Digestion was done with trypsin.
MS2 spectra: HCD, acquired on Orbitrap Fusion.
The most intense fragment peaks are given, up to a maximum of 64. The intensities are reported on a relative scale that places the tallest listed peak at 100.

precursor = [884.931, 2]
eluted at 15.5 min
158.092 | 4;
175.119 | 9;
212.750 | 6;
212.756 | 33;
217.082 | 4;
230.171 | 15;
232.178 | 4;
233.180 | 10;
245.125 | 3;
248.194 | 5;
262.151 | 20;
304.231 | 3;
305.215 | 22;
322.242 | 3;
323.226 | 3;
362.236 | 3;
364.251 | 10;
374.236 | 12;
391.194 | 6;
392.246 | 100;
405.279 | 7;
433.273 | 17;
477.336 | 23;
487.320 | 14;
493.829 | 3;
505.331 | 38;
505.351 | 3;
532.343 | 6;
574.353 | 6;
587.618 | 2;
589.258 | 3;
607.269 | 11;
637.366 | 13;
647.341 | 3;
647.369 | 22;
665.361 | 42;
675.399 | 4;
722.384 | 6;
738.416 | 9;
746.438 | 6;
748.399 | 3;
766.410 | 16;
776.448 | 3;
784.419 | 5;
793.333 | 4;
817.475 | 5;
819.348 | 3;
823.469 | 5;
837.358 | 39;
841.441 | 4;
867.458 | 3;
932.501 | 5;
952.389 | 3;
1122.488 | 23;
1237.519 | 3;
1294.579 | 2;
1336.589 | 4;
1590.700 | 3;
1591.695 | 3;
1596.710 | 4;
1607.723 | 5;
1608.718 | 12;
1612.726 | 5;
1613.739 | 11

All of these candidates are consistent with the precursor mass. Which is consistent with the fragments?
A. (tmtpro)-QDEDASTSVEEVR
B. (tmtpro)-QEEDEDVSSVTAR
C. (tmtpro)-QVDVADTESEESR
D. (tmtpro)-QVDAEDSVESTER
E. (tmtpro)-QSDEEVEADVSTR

C. The number of matched b and y ions is 3 for A, 3 for B, 15 for C, 7 for D and 3 for E.

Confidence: very high
Assigned peaks:
mz,ion
158.092,y1-17
175.119,y1
245.125,y2-17
262.151,y2
305.215,whole tag
391.194,y3
405.279,a1
433.273,b1
532.343,b2
589.258,y5-18
607.269,y5
647.369,b3
746.438,b4
817.475,b5
819.348,y7-18
837.358,y7
932.501,b6
952.389,y8
1122.488,y10
1237.519,y11
1336.589,y12